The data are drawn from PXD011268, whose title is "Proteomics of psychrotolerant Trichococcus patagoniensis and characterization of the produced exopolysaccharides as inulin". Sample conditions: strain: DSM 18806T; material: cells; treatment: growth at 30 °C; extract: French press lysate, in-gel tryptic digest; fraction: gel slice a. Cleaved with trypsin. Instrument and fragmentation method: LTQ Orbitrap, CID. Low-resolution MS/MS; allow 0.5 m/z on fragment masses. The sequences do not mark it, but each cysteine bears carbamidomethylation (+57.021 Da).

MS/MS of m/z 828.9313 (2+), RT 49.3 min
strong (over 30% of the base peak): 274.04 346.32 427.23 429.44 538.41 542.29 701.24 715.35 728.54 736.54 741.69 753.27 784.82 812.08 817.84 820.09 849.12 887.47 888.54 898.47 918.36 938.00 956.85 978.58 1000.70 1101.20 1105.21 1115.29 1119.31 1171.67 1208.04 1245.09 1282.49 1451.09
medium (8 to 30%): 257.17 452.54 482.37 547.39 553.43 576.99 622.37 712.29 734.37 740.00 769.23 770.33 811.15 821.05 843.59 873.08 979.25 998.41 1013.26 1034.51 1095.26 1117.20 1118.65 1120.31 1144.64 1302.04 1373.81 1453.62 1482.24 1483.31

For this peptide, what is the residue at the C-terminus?
R = arginine.

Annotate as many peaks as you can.
1282.49 (b11), 887.47 (y7), 820.09 (precursor-H2O 2+), 538.41 (y4), 542.29 (b5), 1119.31 (b10), 888.54 (y7 iso1), 1115.29 (y9), 701.24 (y5), 1000.70 (y8), 770.33 (b7), 1453.62 (y12-NH3), 1120.31 (b10 iso1)

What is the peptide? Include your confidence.
SVLLEDLDAYYSLR
Assignment confidence: high, 99%

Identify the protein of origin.
DNA helicase-2/ATP-dependent DNA helicase PcrA (C8U37_11446, A0A2T5IHK1), residues 489 to 502.

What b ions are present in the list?
b5, b7, b10 and b11.

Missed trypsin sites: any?
Missed sites: 0.

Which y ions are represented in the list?
y4, y5, y7, y8 and y9.